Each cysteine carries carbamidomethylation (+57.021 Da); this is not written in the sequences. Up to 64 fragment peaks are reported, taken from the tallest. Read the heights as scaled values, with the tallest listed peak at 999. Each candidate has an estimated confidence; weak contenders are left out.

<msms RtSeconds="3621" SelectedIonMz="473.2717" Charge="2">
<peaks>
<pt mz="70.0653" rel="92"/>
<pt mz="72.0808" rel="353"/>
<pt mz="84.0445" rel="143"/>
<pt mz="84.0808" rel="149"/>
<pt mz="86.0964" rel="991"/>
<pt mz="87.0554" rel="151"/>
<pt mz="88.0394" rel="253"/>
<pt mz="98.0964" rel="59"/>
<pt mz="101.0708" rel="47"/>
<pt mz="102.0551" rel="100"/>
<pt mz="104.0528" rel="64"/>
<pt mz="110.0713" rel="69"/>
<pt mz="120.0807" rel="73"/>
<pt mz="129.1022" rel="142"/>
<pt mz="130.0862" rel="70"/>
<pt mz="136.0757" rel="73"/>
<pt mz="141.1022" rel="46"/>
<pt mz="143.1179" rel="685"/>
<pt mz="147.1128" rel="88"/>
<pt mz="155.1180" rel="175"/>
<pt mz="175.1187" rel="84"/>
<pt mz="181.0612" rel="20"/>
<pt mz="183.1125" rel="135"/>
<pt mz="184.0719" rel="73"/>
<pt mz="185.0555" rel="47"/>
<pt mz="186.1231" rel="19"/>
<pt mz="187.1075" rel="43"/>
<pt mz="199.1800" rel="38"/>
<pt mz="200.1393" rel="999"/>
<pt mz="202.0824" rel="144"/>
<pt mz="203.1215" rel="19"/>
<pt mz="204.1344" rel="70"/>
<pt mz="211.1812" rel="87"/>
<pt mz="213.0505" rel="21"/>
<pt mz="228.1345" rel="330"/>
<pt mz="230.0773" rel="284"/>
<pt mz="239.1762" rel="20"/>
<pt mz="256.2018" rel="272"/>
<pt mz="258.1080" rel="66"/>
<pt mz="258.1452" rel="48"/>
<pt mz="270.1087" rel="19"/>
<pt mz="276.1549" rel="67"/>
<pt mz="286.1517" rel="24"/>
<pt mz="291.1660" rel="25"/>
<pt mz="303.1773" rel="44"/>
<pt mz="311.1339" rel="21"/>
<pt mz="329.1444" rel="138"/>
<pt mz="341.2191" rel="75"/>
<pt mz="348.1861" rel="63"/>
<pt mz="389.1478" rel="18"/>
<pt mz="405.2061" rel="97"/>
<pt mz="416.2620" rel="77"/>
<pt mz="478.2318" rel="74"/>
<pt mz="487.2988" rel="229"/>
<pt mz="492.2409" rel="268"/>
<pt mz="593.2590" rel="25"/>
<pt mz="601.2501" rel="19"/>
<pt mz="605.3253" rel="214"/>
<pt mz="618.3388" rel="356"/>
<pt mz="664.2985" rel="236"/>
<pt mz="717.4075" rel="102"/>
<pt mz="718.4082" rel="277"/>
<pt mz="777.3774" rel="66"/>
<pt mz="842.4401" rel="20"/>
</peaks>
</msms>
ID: NILLSGGSGK [very strong]
Formula: C40H72N12O14 | Calculated mass: 944.5291 Da | Mass error: -0.3 ppm | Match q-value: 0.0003 | Neutral mass: 944.529 Da
Labelled peaks: 84.0808 [imm(K-NH3)] | 86.0964 [imm(L/I)] | 87.0554 [a1] | 129.1022 [y1-H2O] | 130.0862 [y1-NH3] | 147.1128 [y1] | 184.0719 [int SGG-H2O] | 186.1231 [y2-H2O] | 187.1075 [y2-NH3] | 200.1393 [a2] | 202.0824 [int SGG] | 204.1344 [y2] | 228.1345 [b2] | 258.1452 [int LSG] | 291.1660 [y3] | 341.2191 [b3] | 348.1861 [y4] | 405.2061 [y5] | 492.2409 [y6] | 605.3253 [y7] | 718.4082 [y8]
Probable co-eluting peptide: NDVMALQR, charge 2, m/z 473.74; its peaks: 175.1187 [y1] | 230.0773 [b2] | 303.1773 [y2] | 329.1444 [b3] | 416.2620 [y3] | 487.2988 [y4] | 618.3388 [y5] | 717.4075 [y6]

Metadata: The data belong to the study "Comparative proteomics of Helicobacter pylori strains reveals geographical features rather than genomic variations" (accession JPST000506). Digestion of the proteins employed trypsin.